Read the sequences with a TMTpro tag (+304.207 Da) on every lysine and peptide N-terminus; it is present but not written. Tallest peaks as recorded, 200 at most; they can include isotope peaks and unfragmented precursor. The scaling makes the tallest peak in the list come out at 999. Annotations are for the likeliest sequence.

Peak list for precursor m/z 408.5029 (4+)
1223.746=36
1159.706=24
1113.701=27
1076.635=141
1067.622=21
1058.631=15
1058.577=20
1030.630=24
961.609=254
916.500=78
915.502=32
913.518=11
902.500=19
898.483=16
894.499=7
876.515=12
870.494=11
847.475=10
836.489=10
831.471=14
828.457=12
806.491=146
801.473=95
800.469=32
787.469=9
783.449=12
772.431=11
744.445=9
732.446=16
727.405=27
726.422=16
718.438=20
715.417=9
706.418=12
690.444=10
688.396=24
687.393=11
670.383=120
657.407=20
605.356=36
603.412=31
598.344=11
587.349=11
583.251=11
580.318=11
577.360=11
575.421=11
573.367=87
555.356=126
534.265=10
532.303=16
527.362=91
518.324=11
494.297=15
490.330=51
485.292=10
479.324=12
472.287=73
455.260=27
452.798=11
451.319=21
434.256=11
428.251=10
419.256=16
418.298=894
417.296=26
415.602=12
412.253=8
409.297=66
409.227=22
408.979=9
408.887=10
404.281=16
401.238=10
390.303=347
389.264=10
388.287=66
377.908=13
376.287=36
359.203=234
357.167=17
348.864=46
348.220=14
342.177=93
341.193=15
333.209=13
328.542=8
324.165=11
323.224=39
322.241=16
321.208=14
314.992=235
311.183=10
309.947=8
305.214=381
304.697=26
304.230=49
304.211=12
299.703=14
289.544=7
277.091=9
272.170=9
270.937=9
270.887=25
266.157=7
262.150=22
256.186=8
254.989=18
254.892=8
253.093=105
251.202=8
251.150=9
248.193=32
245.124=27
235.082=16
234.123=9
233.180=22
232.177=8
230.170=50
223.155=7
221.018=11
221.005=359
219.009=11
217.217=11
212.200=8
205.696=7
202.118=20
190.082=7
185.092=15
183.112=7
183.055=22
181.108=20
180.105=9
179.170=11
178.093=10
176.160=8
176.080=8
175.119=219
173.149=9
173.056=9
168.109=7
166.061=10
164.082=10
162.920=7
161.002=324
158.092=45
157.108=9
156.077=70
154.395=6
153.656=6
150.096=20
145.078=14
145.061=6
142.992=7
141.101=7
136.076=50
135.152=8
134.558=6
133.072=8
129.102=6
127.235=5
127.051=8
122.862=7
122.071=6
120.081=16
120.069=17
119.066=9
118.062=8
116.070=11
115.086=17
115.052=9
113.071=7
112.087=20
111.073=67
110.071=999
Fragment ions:
175.119	y(1) +R
262.150	y(2) +S
359.203	y(3) +P
180.105	y(3)++
472.287	y(4) +L
452.798	y(5)++ +K
961.609	y(6) +G
321.208	y(6)+++
1076.635	y(7) +N(deam)
418.298	b(1) +L
555.356	b(2) +H
670.383	b(3) +N(deam)
727.405	b(4) +G
1159.706	b(5) +K
157.108	y(1)-H2O
158.092	y(1)-NH3
245.124	y(2)-NH3
341.193	y(3)-H2O
342.177	y(3)-NH3
455.260	y(4)-NH3
1058.631	y(7)-H2O
598.344	y(8)-H2O++
390.303	a(1)
527.362	a(2)
145.061	internal N(deam)G-CO
173.056	internal N(deam)G
185.092	internal PS
253.093	internal HN(deam)
490.330	internal GK
603.412	internal GKL
605.356	internal N(deam)GK
718.438	internal N(deam)GKL
110.071	imm(H)
112.087	imm(R-NH3)
305.214	cleaved tag
135.152	tag reporter
111.073	imm(H) 13C
ID: LHN(deam)GKLPSR
Match confidence: 99%
Could also be: none
PTMs: deamidation on N3; Theoretical neutral mass: 1629.9812 Da; Precursor mass error: +0.8 ppm; Intensity explained: 58%; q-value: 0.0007; Protein's organism: Mus musculus

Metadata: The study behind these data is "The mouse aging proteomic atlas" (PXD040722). Sample from Mus musculus. Tissue pulverised in liquid nitrogen; whole-tissue lysate in Laemmli buffer or low-soluble fraction after SDS/water washes; S-Trap trypsin digestion, TMT16plex labelling, high-pH RP fractionation; nano-LC C18 on Orbitrap Fusion Lumos, positive DDA. Conditions of this sample: strain: C57BL/6J; genotype: wild type; mixed in run: ages 6, 15, 24 and 30 months. The peptides result from digestion with trypsin. Spectrometer: Orbitrap Fusion Lumos.